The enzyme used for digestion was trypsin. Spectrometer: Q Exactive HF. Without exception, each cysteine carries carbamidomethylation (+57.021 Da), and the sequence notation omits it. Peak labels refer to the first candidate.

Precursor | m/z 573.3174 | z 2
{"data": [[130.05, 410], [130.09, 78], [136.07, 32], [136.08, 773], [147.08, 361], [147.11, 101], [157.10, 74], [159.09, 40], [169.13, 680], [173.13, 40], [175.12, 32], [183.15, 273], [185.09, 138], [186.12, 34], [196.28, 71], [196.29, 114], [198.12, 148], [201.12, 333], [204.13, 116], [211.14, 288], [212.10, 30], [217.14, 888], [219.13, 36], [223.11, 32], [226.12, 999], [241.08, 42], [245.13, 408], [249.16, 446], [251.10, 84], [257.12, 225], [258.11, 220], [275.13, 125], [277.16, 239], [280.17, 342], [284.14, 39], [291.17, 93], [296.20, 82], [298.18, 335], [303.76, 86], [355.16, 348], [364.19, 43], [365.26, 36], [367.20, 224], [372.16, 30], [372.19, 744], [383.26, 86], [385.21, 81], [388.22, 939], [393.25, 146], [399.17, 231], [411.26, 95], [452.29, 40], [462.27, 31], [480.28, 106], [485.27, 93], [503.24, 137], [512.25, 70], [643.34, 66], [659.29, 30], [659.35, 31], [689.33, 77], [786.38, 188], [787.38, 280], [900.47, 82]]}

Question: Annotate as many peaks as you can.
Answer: 147.08 = y1, 275.13 = y2, 372.19 = y3, 485.27 = y4, 277.16 = b2, 364.19 = b3, 130.05 = y1-NH3, 257.12 = y2-H2O, 258.11 = y2-NH3, 355.16 = y3-NH3, 643.34 = b6-H2O, 249.16 = a2, 280.17 = int SPL-H2O, 298.18 = int SPL, 385.21 = int SPLS, 411.26 = int PLSL, 136.08 = immonium Y

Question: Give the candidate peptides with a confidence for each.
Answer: IYSPLSLPQQ
Certainty: very strong
Competing matches: none
Apparently also in the isolation window: IMLPWDPSGK [z=2] - 147.11 = y1, 204.13 = y2, 245.13 = b2, 291.17 = y3, 388.22 = y4, 503.24 = y5, 689.33 = y6, 786.38 = y7